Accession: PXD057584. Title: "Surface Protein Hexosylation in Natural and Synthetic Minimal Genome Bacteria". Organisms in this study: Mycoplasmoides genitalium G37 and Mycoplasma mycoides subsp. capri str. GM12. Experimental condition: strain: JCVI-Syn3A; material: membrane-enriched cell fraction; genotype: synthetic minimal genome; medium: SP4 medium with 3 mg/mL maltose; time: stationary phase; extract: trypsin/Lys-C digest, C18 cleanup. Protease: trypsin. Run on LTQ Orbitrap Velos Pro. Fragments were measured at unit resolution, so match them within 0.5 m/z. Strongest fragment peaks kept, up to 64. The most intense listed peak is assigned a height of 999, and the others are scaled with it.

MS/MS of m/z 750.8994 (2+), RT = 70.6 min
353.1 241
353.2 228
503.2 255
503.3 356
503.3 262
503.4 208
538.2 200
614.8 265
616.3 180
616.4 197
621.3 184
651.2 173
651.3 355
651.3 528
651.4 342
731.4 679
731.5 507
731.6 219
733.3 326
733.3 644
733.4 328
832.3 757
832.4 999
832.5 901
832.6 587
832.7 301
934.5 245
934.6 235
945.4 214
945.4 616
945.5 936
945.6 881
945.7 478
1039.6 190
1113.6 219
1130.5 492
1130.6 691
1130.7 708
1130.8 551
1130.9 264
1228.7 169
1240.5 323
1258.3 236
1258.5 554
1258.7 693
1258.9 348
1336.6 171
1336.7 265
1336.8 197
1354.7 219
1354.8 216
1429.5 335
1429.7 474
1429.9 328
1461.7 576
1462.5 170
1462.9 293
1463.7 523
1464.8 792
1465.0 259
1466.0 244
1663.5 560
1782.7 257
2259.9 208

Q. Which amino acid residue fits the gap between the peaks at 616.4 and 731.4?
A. Taking the difference yields 115.0, in agreement with aspartate (D), residue mass 115.0.

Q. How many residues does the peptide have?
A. A total of 13 residues.

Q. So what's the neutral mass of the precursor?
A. By the relation M = (m/z − 1.00728) × 2, M is 1499.784 Da.

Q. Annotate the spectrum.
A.
353.1: b_3-18
503.3: y_4
538.2: b_5-18
616.4: y_5
651.3: b_6-18
731.4: y_6
832.4: y_7
945.5: y_8
1113.6: b_10
1130.7: y_10
1258.7: y_11
1336.7: b_12-18
1354.7: b_12

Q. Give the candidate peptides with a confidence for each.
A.
* ELQGQLTDLDQIK (prob. 0.99)